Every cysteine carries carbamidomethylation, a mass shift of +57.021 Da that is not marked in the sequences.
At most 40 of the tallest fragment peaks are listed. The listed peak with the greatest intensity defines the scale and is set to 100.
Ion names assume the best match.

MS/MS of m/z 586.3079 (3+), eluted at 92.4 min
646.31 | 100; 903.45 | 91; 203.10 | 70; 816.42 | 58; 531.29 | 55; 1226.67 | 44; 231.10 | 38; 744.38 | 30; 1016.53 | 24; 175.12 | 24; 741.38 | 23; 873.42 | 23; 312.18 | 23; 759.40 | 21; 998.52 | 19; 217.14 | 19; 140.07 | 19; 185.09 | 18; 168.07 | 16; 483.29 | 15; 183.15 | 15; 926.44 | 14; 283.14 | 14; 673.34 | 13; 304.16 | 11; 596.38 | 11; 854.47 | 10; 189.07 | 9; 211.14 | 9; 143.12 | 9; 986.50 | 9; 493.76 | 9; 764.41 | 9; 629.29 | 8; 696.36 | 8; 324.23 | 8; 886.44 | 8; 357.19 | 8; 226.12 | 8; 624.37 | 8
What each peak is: 175.12 y1, 183.15 internal-PI-CO, 203.10 a2, 211.14 internal-PI, 231.10 b2, 304.16 y2, 324.23 internal-PIL, 531.29 y4, 629.29 y5-NH3, 646.31 y5, 741.38 b7, 759.40 y6, 816.42 y7, 854.47 b8, 903.45 y8, 998.52 b10, 1016.53 y9, 1226.67 y11
Peptide matches:
- TEGDKPILSGIDNLER (confidence 99%)
Modifications: none | Calculated monoisotopic mass: 1755.9003 Da | Error: +0.9 ppm | Matched intensity: 68% | Cleavages seen: 10 of 15 | From protein: Tol-Pal system subunit TolQ (B9G79_17400, A0A1Z3NCM9) | Species: Bdellovibrio bacteriovorus | Precursor neutral mass: 1755.902 Da | Order taken from the database: T1-E2, G3-K5, P6-I7, N13-L14

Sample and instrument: Recorded for this sample: organism: Bdellovibrio bacteriovorus; material: cells; extract: whole cell extract; method: Q Exactive, HCD, 120 min gradient. Digestion protease: trypsin. Tandem mass spectra were obtained by HCD.